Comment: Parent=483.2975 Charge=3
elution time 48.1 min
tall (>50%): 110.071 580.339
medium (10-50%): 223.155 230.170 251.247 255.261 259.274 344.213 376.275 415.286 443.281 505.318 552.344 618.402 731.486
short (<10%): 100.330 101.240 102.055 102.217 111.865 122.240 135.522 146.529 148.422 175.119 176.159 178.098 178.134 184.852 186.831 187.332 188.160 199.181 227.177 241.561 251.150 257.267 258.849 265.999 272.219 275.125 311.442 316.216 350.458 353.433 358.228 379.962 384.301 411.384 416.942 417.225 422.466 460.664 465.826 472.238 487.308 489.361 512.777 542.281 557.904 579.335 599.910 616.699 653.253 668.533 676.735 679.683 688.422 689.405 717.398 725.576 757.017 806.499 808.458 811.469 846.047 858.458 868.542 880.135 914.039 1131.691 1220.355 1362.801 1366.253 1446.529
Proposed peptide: (+229.16)-NVHHIIEK(+229.16)
Probability correct: 0.99
Modified residues: a TMT 6/10/11-plex tag on the N-terminus and a TMT 6/10/11-plex tag on K8
Molecular formula: C60[13C]8H112N16[15N]2O16
Calculated monoisotopic mass: 1446.8713 Da
Error: -0.4 ppm
Protein's organism: Mytilus galloprovincialis
Residues the ladder does not order: none
Interpreted peaks: 102.06 is E immonium; 110.07 is H immonium; 199.18 is internal II-CO; 223.16 is internal HI-CO; 227.18 is internal II; 230.17 is intact tag; 251.15 is internal HI; 275.13 is internal HH; 316.22 is a(1); 344.21 is b(1); 376.28 is y(1); 415.29 is a(2); 443.28 is b(2); 487.31 is y(2)-H2O; 505.32 is y(2); 552.34 is a(3); 580.34 is b(3); 618.40 is y(3); 689.41 is a(4); 717.40 is b(4); 731.49 is y(4); 868.54 is y(5)

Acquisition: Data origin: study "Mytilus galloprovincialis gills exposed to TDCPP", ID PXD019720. In terms of species, the sample is from Mytilus galloprovincialis. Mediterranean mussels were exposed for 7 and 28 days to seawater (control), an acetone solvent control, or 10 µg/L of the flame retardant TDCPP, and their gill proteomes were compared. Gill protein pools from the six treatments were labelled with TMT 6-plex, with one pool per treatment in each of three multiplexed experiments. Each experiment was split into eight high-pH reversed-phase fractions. Sample details: run type: fraction series; material: gills; mixed conditions: control, solvent control (acetone) and TDCPP 10 µg/L at 7 and 28 days; extract: high pH reversed-phase peptide fraction; fraction: fraction 5. The enzyme used for digestion was trypsin. Which instrument? LTQ Orbitrap Elite.